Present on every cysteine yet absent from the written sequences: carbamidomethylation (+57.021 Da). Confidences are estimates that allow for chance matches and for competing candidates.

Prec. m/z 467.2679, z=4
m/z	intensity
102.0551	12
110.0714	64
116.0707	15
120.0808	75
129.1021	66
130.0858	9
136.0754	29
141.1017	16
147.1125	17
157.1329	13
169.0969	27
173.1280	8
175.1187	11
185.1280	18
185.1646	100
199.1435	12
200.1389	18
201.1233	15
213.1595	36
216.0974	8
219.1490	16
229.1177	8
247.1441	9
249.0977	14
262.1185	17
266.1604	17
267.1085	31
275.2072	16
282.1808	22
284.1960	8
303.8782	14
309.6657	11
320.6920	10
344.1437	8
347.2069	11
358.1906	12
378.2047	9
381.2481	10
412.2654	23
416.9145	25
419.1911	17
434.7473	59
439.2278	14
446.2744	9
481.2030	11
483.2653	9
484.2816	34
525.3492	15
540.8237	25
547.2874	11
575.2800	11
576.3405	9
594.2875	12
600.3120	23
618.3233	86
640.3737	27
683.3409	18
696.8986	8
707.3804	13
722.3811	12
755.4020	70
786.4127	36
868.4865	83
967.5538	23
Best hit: AKFVGDPALVLN[Deamidated]DIHKK
Confidence: 99%
Close rivals: n/a
Modified residues: deamidation on N12
Elemental formula: C86H140N22O24
Calculated monoisotopic mass: 1865.0411 Da
Precursor error: +0.8 ppm
Share of listed intensity explained: 81%
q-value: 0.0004
Protein match: Dystroglycan 1 (DAG1, Q14118)
Stretches of unproven order: A1-K2, G5-D6
Annotation:
- 147.1125: y1
- 275.2072: y2
- 412.2654: y3
- 525.3492: y4
- 640.3737: y5
- 320.6920: y5²⁺
- 755.4020: y6
- 378.2047: y6²⁺
- 868.4865: y7
- 434.7473: y7²⁺
- 967.5538: y8
- 484.2816: y8²⁺
- 540.8237: y9²⁺
- 576.3405: y10²⁺
- 416.9145: y11³⁺
- 200.1389: b2
- 347.2069: b3
- 446.2744: b4
- 618.3233: b6
- 309.6657: b6²⁺
- 358.1906: b7²⁺
- 786.4127: b8
- 129.1021: y1-H2O
- 130.0858: y1-NH3
- 600.3120: b6-H2O
- 141.1017: int(PA-CO)
- 157.1329: int(AL-CO)
- 169.0969: int(PA)
- 185.1280: int(AL)
- 185.1646: int(LV-CO)
- 201.1233: int(LN[Deamidated]-CO)
- 213.1595: int(LV)
- 219.1490: int(FV-CO)
- 229.1177: int(LN[Deamidated])
- 247.1441: int(FV)
- 266.1604: int(HK)
- 282.1808: int(PAL)
- 284.1960: int(ALV)
- 344.1437: int(LN[Deamidated]D)
- 381.2481: int(PALV)
- 419.1911: int(FVGD)
- 481.2030: int(N[Deamidated]DIH)
- 110.0714: immonium H
- 120.0808: immonium F

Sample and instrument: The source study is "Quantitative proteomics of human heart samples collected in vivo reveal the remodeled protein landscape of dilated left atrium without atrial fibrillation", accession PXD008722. The sample analysed here came from Homo sapiens. Experimental condition: material: right atrium biopsy; clinical group: mitral valve regurgitation; fraction: 9. Enzyme: trypsin. Acquisition: HCD on Q Exactive.